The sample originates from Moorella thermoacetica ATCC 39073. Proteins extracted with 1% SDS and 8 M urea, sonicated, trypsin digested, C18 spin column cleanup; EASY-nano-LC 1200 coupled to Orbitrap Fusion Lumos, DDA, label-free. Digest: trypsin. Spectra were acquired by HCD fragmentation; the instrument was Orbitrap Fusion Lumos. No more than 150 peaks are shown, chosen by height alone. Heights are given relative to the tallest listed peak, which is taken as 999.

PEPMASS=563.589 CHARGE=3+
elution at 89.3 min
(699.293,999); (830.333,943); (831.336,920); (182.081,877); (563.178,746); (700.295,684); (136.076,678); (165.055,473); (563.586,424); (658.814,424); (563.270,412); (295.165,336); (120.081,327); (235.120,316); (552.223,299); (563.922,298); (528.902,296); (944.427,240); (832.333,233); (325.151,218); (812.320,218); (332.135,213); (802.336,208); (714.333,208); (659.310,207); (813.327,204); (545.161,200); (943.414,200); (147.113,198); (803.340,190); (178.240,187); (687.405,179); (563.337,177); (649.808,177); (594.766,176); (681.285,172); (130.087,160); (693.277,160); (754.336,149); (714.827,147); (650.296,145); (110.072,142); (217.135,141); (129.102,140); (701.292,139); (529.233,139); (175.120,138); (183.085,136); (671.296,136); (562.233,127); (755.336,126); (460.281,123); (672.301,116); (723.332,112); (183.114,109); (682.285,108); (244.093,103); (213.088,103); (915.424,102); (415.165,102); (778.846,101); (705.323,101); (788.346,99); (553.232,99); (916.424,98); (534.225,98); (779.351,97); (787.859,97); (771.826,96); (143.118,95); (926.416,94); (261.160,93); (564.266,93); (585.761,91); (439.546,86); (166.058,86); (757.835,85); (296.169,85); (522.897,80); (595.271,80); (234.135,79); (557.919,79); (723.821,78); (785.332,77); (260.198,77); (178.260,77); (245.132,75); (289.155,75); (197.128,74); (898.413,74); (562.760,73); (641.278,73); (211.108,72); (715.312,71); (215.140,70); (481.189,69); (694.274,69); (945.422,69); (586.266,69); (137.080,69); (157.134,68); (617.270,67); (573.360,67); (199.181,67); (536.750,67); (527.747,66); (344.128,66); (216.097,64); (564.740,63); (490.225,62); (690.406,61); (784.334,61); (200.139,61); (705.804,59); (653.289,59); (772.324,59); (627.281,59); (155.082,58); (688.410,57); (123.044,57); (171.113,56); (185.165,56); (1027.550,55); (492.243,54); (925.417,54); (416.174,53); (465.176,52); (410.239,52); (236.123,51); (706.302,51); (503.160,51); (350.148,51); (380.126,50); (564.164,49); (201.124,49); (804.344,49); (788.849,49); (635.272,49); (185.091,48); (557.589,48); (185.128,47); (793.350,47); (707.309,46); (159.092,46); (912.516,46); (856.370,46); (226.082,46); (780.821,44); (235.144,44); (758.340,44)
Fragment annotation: {"120.081": "imm F", "129.102": "y1-H2O", "130.087": "y1-NH3", "147.113": "y1", "216.097": "a2", "226.082": "b2-H2O", "244.093": "b2", "439.546": "y12+++", "527.747": "y10-H2O++", "536.750": "y10++", "557.589": "precursor-H2O+++", "557.919": "precursor-NH3+++", "563.586": "precursor+++", "563.922": "precursor+++ M+1", "649.808": "y12-H2O++", "650.296": "y12-NH3++", "653.289": "y6-NH3", "658.814": "y12++", "659.310": "y12++ M+1", "714.333": "y13-H2O++", "723.332": "y13++", "778.846": "y14-H2O++", "779.351": "y14-H2O++ M+1", "787.859": "y14++"}
Top candidate: NEEPFPASFVLSGEK with a calcium ion in place of two protons (+37.947 Da) (unlocalised) (confidence 0.40)
Precursor neutral mass: 1687.745 Da